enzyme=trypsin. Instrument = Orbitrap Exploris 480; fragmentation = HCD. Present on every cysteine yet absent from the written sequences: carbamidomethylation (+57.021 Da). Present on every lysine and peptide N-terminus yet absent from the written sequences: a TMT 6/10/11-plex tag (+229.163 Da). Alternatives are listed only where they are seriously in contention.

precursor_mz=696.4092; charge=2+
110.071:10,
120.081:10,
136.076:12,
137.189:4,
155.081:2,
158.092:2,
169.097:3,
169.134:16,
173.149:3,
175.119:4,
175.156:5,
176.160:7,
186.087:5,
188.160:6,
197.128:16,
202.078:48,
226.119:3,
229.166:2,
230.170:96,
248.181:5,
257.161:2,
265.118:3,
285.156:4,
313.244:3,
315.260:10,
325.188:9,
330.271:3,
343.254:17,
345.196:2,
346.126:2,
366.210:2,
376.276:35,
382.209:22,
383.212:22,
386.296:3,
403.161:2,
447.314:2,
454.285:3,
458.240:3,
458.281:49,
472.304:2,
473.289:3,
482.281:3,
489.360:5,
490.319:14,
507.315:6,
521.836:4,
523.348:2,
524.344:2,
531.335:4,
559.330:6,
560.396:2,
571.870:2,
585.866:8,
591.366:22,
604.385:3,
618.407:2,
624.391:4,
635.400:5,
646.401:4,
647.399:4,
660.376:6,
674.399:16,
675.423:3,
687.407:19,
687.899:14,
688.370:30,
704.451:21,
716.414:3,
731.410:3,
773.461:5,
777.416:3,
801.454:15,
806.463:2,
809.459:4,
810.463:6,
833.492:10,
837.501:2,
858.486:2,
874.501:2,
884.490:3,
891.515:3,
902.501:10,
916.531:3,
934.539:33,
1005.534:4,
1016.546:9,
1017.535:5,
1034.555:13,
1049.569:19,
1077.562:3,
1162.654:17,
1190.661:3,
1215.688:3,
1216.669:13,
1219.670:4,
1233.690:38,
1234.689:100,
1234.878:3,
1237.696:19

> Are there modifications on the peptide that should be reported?
Yes. Modification(s): deamidation on N2.

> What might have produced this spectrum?
LN[Deamidated]TELTNK (99%)

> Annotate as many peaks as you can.
230.170: whole tag; 458.281: b2; 376.276: y1; 934.539: y6; 688.370: b4; 591.366: y3; 704.451: y4; 1049.569: y7; 687.407: precursor-H2O++; 343.254: b1; 801.454: b5; 687.899: precursor-NH3++; 490.319: y2; 315.260: a1; 902.501: b6; 833.492: y5; 1016.546: b7; 559.330: b3; 660.376: a4; 773.461: a5; 531.335: a3; 916.531: y6-H2O; 884.490: b6-H2O; 473.289: y2-NH3; 346.126: int(N[Deamidated]TE)

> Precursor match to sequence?
Theoretical m/z 696.4109; mass error -2.5 ppm.

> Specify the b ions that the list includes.
b1, b2, b3, b4, b5, b6 and b7.

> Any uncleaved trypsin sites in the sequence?
No missed sites.